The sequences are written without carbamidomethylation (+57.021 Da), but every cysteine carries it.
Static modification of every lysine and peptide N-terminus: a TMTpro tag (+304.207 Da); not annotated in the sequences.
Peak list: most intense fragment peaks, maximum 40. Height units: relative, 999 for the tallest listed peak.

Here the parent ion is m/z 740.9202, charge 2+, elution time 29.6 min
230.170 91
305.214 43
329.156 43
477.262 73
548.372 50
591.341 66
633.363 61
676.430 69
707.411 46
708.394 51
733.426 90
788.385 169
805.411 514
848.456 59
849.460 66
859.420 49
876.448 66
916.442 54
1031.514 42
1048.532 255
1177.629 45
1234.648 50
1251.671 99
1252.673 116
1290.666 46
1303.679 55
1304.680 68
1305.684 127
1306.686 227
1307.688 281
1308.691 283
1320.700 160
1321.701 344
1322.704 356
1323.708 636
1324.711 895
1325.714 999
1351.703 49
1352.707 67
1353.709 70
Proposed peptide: GDRGDAGPK
Match confidence: 99%
Other possibilities: none close
Modified residues: only the fixed ones | Molecular formula: C50[13C]14H107N15[15N]4O20 | Calculated mass: 1479.8291 Da | Precursor error: -2.2 ppm | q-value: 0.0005 | Protein match: Collagen alpha-1(I) chain (COL1A1, P02452) | Location: 743-751 | Protein's organism: Homo sapiens | Residues whose order the peaks leave open: G1-D2, G4-D5, P8-K9
Annotated peaks: 305.214 cleaved tag, 477.262 b2, 548.372 y2, 633.363 b3, 676.430 y4, 788.385 b5-NH3, 805.411 b5, 848.456 a6, 859.420 b6-NH3, 876.448 b6, 916.442 b7-NH3

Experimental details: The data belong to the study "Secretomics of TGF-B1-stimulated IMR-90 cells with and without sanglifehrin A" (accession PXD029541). The biological material was derived from Homo sapiens. The study asks whether the natural product sanglifehrin A, which targets the collagen chaperone cyclophilin B, reduces collagen secretion by activated myofibroblasts. The secreted proteins of TGF-beta1-stimulated IMR-90 lung fibroblasts, with and without sanglifehrin A, were profiled by TMT-labelled quantitative proteomics. Each run holds a fraction of one multiplexed pool. Conditioned medium (secretome) of IMR-90 fibroblasts; trypsin digestion, TMT labelling, pooling and fractionation; LC-MS/MS on an Orbitrap Fusion Lumos. Experimental condition: strain: IMR-90; material: lung fibroblast culture supernatant (secretome); method: TMT multiplexed, Orbitrap Fusion Lumos; extract: tryptic peptides. The protease used was trypsin.